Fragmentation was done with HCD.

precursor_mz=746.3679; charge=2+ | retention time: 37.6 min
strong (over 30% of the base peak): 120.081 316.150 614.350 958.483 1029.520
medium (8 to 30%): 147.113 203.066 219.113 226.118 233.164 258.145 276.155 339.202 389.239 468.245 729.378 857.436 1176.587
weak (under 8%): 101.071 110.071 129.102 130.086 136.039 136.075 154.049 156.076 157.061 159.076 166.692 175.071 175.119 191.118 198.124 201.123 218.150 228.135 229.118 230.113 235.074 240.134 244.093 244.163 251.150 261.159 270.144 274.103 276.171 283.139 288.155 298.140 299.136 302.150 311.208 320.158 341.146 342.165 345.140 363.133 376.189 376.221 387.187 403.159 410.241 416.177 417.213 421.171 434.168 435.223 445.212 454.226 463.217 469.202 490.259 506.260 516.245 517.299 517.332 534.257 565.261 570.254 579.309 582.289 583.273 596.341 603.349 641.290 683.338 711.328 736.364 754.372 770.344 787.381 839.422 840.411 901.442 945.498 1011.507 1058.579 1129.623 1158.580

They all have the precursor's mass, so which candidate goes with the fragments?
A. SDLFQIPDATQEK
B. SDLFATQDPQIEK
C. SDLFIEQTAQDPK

Choice B, SDLFATQDPQIEK. b and y ions with a match: 7 for A, 14 for B and 8 for C.

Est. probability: 99%
Peak assignments: 101.071 (imm. Q) | 120.081 (imm. F) | 129.102 (y1-H2O) | 130.086 (y1-NH3) | 147.113 (y1) | 175.071 (a2) | 191.118 (int. FA-CO) | 198.124 (int. PQ-CO) | 201.123 (int. DL-CO) | 203.066 (b2) | 219.113 (int. FA) | 226.118 (int. PQ) | 229.118 (int. DL) | 230.113 (int. TQ) | 233.164 (int. LF-CO) | 244.093 (int. QD) | 258.145 (y2-H2O) | 261.159 (int. LF) | 276.155 (y2) | 288.155 (a3) | 298.140 (b3-H2O) | 302.150 (int. FAT-H2O) | 316.150 (b3) | 320.158 (int. FAT) | 339.202 (int. PQI) | 341.146 (int. QDP) | 345.140 (int. TQD) | 376.189 (int. DLF) | 389.239 (y3) | 416.177 (int. ATQD) | 435.223 (a4) | 445.212 (b4-H2O) | 454.226 (int. DPQI) | 463.217 (b4) | 468.245 (int. PQIE) | 469.202 (int. QDPQ) | 506.260 (y9-H2O++) | 516.245 (b5-H2O) | 517.299 (y4) | 534.257 (b5) | 596.341 (y5-H2O) | 614.350 (y5) | 729.378 (y6) | 839.422 (y7-H2O) | 840.411 (y7-NH3) | 857.436 (y7) | 958.483 (y8) | 1011.507 (y9-H2O) | 1029.520 (y9) | 1158.580 (y10-H2O) | 1176.587 (y10)